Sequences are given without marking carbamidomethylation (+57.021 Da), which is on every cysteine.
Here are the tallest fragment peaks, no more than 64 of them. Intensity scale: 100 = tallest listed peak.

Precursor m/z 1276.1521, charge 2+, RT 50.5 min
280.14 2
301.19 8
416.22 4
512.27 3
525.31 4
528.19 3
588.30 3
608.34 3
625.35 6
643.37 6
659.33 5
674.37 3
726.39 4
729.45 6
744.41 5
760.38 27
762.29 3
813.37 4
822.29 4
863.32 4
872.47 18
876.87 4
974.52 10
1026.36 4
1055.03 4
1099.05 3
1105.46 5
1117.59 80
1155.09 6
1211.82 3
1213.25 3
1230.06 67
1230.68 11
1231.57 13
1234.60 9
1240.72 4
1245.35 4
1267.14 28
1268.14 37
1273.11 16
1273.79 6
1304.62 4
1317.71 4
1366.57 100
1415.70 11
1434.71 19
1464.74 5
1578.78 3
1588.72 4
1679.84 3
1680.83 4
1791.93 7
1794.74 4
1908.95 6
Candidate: IELSSLTQTNM(ox)SLPFITATADGPK
Probability correct: 0.99
Not ruled out: -
Mods: oxidation on M11
Molecular formula: C111H183N27O39S
Monoisotopic mass: 2550.2887 Da
Intensity explained: 46%
Backbone bonds with an ion: 15 of 23
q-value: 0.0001
Residues whose order the peaks leave open: I1-E2, L3-S4, S5-L6, P14-I16, T19-A20, G22-K24
Assignments: {"y3": 301.19, "y4": 416.22, "b5-H2O": 512.27, "y6": 588.30, "b6-H2O": 625.35, "b6": 643.37, "y7": 659.33, "b7-H2O": 726.39, "b7": 744.41, "y8": 760.38, "b8": 872.47, "y20²⁺": 1055.03, "y11": 1117.59, "y22²⁺": 1155.09, "y12": 1230.68, "b11": 1234.60, "p-H2O²⁺": 1267.14, "b12-NH3": 1304.62, "y13": 1317.71, "b13": 1434.71, "y14": 1464.74, "y15": 1578.78, "y16": 1679.84, "y16 isotope": 1680.83, "b16": 1791.93, "y18": 1908.95}

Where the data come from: Sampled organism(s): Arabidopsis thaliana. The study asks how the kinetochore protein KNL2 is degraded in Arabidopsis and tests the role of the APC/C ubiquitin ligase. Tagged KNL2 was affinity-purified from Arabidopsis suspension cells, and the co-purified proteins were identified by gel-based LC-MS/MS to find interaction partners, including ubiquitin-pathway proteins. Recorded for this sample: extract: IgG bead affinity purification, in-gel tryptic digest. Protease used: trypsin. MS/MS acquired on maXis.